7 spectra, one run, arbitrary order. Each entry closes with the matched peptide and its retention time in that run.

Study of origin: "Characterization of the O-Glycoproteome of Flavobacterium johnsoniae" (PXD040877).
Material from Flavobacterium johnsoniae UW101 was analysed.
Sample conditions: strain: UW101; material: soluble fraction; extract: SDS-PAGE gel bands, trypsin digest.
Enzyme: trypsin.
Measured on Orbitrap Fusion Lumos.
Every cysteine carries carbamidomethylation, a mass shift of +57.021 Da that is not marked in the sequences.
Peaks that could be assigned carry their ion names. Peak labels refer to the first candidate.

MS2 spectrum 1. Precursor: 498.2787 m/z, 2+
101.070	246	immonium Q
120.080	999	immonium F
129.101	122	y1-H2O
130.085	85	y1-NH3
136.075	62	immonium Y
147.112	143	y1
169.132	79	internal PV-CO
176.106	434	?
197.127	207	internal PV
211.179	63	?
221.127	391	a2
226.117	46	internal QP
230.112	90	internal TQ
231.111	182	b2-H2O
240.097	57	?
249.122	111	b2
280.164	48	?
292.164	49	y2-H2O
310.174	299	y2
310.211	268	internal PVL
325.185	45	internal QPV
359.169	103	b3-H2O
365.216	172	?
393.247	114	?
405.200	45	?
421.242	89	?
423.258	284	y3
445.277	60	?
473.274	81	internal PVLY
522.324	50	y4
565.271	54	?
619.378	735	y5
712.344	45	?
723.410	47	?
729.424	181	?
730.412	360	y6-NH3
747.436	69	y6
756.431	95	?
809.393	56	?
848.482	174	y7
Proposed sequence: FTQPVLYK (almost certain)
Eluted at 28.6 min

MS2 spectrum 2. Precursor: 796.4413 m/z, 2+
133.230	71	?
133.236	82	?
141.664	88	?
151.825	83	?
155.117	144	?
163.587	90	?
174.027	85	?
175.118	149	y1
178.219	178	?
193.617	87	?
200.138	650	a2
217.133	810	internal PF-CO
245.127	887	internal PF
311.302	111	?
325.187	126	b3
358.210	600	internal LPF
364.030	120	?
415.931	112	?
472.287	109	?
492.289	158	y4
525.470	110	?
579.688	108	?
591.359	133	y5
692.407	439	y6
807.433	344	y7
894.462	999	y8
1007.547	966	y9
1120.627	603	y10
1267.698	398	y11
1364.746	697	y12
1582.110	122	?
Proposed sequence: NLPFLLSDTVGFIR (almost certain)
Eluted at 46.9 min

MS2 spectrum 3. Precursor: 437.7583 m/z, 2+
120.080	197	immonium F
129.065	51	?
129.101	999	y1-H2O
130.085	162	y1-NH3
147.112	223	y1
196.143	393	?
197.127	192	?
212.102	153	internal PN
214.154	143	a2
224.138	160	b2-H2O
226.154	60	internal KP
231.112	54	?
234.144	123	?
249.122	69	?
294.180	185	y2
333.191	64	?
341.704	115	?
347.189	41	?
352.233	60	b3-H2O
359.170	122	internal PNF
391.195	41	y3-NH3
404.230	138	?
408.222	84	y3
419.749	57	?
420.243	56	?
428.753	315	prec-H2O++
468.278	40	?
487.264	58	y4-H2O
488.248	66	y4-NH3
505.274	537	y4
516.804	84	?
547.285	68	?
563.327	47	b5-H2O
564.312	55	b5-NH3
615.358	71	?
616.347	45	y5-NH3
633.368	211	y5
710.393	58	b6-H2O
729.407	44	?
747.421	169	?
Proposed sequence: QIKPNFK (almost certain)
Eluted at 20.7 min

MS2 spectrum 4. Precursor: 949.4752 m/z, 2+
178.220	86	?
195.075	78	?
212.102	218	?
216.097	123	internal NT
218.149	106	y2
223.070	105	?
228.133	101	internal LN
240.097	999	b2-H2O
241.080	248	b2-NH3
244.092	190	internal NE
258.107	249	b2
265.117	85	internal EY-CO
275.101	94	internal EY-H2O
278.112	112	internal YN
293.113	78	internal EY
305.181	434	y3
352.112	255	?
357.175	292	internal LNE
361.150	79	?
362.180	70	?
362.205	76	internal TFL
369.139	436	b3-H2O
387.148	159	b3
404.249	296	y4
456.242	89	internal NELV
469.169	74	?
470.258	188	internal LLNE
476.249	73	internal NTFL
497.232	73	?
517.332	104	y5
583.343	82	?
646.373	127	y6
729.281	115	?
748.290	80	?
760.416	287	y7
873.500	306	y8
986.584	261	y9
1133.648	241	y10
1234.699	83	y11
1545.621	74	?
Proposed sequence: EQEYNTFLLNELVSAK (almost certain)
Eluted at 42.8 min

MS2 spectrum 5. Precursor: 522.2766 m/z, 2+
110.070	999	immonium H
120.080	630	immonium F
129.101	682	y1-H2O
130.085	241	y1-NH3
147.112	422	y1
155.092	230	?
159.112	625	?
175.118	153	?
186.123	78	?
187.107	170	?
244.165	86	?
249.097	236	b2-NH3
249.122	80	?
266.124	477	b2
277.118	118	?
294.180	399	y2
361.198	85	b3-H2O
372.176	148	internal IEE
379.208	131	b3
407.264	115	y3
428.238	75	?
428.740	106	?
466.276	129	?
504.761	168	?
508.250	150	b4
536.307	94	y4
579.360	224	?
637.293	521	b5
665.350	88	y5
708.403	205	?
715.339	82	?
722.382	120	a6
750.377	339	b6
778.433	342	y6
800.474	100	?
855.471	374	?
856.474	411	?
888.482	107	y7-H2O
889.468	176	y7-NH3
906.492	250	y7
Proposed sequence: HQIEELFK (almost certain)
Looks chimeric with: SVFEIYKR (2+), giving y1 = 175.118; b2 = 187.107; y3 = 466.276; y4 = 579.360; y5 = 708.403; y6 = 855.471
Eluted at 27.5 min

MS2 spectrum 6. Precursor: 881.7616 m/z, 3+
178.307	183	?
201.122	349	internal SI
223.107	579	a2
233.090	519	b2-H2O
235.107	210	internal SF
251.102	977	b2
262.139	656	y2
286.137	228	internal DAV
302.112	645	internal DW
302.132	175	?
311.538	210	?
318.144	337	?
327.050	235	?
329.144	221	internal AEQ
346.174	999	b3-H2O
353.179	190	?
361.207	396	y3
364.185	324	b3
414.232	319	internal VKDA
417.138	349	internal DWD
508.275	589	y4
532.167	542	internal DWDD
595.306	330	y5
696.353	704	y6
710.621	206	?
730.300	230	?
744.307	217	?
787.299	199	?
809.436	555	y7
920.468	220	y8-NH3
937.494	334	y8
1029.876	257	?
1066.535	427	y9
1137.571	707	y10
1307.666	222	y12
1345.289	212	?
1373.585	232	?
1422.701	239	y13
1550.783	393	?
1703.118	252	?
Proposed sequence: YSIVDWDDVKDAVAEQITSFVDK (almost certain)
Eluted at 50.5 min

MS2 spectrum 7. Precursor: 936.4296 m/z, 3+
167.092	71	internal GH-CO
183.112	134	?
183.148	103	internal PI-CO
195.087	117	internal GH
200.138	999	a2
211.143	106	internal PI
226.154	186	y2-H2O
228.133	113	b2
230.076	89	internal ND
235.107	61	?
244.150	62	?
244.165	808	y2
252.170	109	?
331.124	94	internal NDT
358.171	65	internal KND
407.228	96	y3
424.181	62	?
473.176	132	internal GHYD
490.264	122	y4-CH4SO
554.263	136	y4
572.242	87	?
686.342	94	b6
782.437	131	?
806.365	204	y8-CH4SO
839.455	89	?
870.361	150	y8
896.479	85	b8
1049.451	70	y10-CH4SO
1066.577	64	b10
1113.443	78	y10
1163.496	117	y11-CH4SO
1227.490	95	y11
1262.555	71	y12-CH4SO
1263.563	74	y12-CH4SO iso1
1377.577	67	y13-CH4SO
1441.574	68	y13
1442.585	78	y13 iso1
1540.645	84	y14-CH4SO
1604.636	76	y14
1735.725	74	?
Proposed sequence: NIKNDTPIIGHYDVNNEGSGDM(+15.99)YPK (almost certain)
Eluted at 28.0 min